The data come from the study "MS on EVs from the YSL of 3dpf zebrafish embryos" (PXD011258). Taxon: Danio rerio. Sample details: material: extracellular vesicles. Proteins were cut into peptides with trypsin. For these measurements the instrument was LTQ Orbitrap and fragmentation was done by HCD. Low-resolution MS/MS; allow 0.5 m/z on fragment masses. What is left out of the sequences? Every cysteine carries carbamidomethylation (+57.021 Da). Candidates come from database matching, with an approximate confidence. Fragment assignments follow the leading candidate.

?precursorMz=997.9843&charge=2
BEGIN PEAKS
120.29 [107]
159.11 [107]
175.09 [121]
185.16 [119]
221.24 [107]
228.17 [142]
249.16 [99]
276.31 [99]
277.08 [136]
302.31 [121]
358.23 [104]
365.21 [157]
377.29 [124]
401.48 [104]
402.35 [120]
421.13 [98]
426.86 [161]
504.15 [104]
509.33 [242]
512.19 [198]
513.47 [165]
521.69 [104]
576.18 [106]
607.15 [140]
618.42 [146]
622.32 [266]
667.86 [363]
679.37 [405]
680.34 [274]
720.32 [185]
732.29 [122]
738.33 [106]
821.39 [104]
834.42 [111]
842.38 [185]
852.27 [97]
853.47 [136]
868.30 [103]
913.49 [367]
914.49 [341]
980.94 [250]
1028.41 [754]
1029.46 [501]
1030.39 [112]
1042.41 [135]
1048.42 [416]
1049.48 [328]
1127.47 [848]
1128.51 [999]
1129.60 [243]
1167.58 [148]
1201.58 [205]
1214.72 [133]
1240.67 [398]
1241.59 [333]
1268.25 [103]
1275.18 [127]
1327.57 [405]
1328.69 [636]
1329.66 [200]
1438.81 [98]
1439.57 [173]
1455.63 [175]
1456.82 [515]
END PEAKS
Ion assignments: 175.09 [y1], 221.24 [a2], 249.16 [b2], 365.21 [a4], 509.33 [y4], 512.19 [a5], 622.32 [y5], 679.37 [y6], 738.33 [b7-17], 842.38 [y7], 868.30 [b8], 913.49 [y8], 1028.41 [y9], 1029.46 [y9 M+1], 1127.47 [y10], 1240.67 [y11], 1241.59 [y11 M+1], 1327.57 [y12], 1455.63 [y13]
Peptide candidates:
1. FTSGFQSIVDAYGIGNYR	0.99
Modifications: none | Calculated mass: 1993.9534 Da | Matched intensity: 39% | Cleavages seen: 12 of 17 | Protein: V-type proton ATPase subunit a (atp6v0a1a, Q6NY92) | Position in protein: 370-387 | Species: Danio rerio | Residues whose order the peaks leave open: F1-T2, S3-F5, G15-Y17